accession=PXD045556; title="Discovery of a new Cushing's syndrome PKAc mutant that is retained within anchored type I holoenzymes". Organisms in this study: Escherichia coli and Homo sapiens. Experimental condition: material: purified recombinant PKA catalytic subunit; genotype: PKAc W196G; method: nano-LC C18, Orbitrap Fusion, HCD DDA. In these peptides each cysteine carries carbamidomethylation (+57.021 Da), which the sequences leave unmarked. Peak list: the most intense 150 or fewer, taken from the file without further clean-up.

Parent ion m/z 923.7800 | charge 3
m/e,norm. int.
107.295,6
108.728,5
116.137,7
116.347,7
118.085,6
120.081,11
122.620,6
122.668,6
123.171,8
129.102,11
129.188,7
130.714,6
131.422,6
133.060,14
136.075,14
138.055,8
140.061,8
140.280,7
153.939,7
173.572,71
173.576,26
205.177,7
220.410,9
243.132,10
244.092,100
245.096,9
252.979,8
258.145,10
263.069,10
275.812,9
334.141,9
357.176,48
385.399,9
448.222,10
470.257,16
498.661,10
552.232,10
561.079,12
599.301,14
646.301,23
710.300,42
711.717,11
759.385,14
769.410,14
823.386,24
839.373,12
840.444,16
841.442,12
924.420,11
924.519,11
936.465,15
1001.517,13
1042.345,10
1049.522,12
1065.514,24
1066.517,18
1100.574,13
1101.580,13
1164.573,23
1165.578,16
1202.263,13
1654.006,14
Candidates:
1. DQIIEAVAAM(+15.99)SVM(+15.99)DVVELISAM(+15.99)EEK | very strong, 99%
Elemental formula: C116H197N27O44S3
Backbone bonds with an ion: 12 of 24
Residues the ladder does not order: D1-Q2, A6-V7, A9-V15, S20-A21, M22-K25
Assigned peaks: y1-H2O = 129.10, int. IE = 243.13, b2 = 244.09, b2 isotope = 245.10, y2-H2O = 258.15, int. M(+15.99)D = 263.07, int. M(+15.99)SV = 334.14, b3 = 357.18, b4 = 470.26, y4 = 552.23, b5 = 599.30, y6-CH4SO = 646.30, y6 = 710.30, y7-CH4SO = 759.39, b7 = 769.41, y7 = 823.39, b8 = 840.44, b8 isotope = 841.44, y8 = 936.47, y9-CH4SO = 1001.52, y9 = 1065.51, y9 isotope = 1066.52, y10-CH4SO = 1100.57, y10-CH4SO isotope = 1101.58, y10 = 1164.57, y10 isotope = 1165.58